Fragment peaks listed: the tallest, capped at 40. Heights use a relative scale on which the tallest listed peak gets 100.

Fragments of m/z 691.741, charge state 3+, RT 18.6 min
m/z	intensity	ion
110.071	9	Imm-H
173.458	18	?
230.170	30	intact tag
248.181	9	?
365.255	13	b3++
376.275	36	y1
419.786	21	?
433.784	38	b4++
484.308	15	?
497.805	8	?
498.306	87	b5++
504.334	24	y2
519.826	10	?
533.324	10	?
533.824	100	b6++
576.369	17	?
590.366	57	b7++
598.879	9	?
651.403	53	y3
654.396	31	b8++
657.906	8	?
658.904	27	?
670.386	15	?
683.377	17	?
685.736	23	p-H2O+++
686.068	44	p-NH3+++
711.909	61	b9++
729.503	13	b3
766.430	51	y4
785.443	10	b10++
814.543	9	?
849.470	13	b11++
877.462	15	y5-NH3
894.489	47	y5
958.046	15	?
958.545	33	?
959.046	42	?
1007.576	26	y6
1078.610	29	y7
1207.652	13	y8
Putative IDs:
1) [TMT6plex]-K[TMT6plex]AAHEALQDFQK[TMT6plex] (0.99)
Modifications: a TMT 6/10/11-plex tag on the N-terminus, a TMT 6/10/11-plex tag on K1 and a TMT 6/10/11-plex tag on K12; Elemental formula: C85[13C]12H156N21[15N]3O25; Calculated monoisotopic mass: 2072.1987 Da; Matched intensity: 74%; Cleavages seen: 9 of 11; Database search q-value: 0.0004; Protein: Dynein axonemal heavy chain 8 (DNAH8, Q96JB1); Residues: 998-1009; Protein's organism: Homo sapiens; Stretches of unproven order: K1-A3

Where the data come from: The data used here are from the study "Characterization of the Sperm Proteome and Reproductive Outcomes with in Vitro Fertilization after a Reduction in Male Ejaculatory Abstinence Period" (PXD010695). Origin (species): Homo sapiens. Recorded for this sample: material: sperm from semen; clinical group: normal. Enzyme used for proteolysis: trypsin. The spectra come from Orbitrap Fusion, and fragmentation was by HCD.